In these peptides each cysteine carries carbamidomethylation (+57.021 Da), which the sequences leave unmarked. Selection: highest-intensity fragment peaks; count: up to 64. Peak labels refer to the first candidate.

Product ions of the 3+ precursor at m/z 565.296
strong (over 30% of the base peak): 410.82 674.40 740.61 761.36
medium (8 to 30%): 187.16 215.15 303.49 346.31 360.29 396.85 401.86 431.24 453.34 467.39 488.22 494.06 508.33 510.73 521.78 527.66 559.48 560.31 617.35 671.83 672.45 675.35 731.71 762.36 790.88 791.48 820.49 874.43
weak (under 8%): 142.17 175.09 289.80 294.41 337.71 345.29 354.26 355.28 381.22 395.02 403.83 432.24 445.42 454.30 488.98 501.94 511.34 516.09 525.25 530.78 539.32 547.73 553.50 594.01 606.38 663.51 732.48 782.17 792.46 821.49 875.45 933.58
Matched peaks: {"y1": 175.09, "y3": 431.24, "y4": 560.31, "y5": 617.35, "y6": 674.40, "y7": 761.36, "y7^2": 381.22, "y8": 874.43, "y11^2": 594.01, "y12^2": 671.83, "y13^2": 740.61, "y13^3": 494.06, "y14^2": 790.88, "y14^3": 527.66, "b2": 215.15, "b4": 508.33, "b5^2": 303.49, "b7": 820.49, "b7^2": 410.82, "b8": 933.58, "b8^2": 467.39, "b9^2": 510.73, "b10^2": 539.32, "b7-H2O^2": 401.86, "a2": 187.16, "y3 iso1": 432.24, "y7 iso1": 762.36, "b7 iso1": 821.49, "y8 iso1": 875.45}
Possible peptides:
- LTHRPSQLSGGEQQR 99%
Mods: none
Chemical formula: C69H116N26O24
Monoisotopic mass: 1692.8656 Da
Intensity explained: 67%
Bond coverage: 12 of 14

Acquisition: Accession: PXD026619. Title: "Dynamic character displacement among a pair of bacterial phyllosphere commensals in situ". Organisms in this study: Rhizobium sp. Leaf68 and Sphingomonas sp. Leaf257. Proteolytic enzyme: trypsin. Fragment spectra were generated by HCD and measured on Orbitrap Fusion. Fragments were measured at unit resolution, so match them within 0.5 m/z.